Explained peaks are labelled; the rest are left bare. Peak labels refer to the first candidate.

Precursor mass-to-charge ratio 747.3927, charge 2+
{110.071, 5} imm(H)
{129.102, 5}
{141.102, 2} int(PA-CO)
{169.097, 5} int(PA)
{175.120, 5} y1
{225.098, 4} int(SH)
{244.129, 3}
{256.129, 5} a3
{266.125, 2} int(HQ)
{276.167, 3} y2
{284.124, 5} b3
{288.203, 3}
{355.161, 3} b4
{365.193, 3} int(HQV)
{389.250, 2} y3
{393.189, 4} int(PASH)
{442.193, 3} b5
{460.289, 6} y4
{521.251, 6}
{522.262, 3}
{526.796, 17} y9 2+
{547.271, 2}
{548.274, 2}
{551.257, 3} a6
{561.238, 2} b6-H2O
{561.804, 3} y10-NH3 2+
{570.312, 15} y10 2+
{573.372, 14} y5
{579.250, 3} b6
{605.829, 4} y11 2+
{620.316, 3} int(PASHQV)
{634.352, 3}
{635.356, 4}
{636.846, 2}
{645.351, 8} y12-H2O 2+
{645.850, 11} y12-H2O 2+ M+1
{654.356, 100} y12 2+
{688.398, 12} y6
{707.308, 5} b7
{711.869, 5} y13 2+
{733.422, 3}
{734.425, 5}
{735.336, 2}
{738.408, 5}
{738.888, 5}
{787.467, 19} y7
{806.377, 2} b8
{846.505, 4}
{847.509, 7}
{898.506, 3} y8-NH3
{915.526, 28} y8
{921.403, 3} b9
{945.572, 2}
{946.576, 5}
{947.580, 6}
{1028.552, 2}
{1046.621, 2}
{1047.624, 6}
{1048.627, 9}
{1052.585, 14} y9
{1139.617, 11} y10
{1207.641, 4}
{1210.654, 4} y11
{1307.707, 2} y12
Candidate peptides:
1. ADPASHQVDIALTR [firm]
Precursor error: +5.0 ppm
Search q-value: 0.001
Observed mass: 1492.771 Da

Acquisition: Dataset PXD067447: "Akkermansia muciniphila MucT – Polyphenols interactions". The sample derives from Akkermansia muciniphila ATCC BAA-835. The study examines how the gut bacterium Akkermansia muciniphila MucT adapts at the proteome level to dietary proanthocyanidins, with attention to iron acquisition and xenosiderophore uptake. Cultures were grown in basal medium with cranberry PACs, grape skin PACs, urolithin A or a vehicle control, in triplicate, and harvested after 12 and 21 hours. The sample: strain: MucT (ATCC BAA-835); material: cells; medium: basal medium; treatment: vehicle control; time: 12 h. The protein sample was treated with trypsin for digestion. Fragment spectra were generated by HCD and measured on Orbitrap Exploris 480.